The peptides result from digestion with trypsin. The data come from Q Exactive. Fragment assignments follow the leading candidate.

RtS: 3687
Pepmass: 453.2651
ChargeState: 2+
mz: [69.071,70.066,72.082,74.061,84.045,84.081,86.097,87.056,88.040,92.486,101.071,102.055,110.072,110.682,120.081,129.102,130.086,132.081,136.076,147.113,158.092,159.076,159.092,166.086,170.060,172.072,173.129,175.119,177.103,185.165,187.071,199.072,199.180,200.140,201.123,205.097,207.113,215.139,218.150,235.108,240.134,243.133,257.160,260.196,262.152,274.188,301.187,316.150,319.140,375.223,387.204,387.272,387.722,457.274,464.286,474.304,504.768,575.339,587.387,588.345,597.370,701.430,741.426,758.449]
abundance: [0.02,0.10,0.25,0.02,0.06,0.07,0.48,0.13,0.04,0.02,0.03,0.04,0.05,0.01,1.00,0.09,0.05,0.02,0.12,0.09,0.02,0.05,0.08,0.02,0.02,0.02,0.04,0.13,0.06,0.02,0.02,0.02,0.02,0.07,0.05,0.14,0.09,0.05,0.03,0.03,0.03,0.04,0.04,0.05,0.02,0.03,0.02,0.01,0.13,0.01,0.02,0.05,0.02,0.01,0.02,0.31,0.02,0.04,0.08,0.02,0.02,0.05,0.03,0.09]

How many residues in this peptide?
8 residues long.

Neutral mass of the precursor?
The m/z less the proton mass (1.00728), all multiplied by 2, is 904.516 Da.

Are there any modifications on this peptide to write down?
No, none.

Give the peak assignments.
72.082 → immonium V
86.097 → immonium L/I
87.056 → immonium N
120.081 → immonium F
158.092 → y_1-NH3
172.072 → int(GN)
173.129 → int(IS-CO)
175.119 → y_1
177.103 → a_2
201.123 → int(IS)
205.097 → b_2
257.160 → y_2-NH3
274.188 → y_2
319.140 → b_3
387.272 → y_3
457.274 → y_4-NH3
474.304 → y_4
587.387 → y_5
701.430 → y_6
741.426 → y_7-NH3
758.449 → y_7

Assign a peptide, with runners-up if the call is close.
FGNISIVR (almost certain)

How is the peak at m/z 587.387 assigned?
m/z 587.387: y_5, the last 5 residues (ISIVR), charge 1+.